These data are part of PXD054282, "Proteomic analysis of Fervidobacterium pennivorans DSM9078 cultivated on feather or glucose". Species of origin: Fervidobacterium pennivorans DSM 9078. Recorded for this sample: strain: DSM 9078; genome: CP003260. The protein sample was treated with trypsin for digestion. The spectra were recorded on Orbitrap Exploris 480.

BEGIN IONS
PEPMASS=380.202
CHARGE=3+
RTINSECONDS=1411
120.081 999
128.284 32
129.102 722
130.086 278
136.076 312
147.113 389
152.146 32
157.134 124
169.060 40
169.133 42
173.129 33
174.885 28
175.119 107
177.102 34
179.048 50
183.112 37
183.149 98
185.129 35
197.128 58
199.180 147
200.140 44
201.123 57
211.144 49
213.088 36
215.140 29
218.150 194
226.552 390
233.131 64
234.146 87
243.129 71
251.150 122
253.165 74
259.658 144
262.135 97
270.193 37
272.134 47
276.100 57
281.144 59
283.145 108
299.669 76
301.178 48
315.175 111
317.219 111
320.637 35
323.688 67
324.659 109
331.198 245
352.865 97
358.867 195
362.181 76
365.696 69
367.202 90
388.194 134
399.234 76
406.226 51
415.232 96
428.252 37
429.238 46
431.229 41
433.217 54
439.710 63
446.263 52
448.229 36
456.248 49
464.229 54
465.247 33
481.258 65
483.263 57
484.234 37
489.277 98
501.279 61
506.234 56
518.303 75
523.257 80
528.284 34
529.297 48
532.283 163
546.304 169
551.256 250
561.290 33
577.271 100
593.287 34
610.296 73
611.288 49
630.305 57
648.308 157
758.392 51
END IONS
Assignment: IREFM(+15.99)EVAK - 99%
Elemental formula: C50H83N13O15S
Matched intensity: 39%
Backbone bonds with an ion: 7 of 8
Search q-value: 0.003
Protein's organism: Fervidobacterium pennivorans
Fragment annotation: 147.113 is y1+; 218.150 is y2+; 317.219 is y3+; 446.263 is y4+; 270.193 is b2+; 399.234 is b3+; 546.304 is b4+; 129.102 is y1-H2O+; 130.086 is y1-NH3+; 200.140 is y2-H2O+; 201.123 is y2-NH3+; 428.252 is y4-H2O+; 429.238 is y4-NH3+; 529.297 is y5-CH4SO+; 253.165 is b2-NH3+; 358.867 is precursor-CH4SO+++; 433.217 is REF internal; 120.081 is immonium F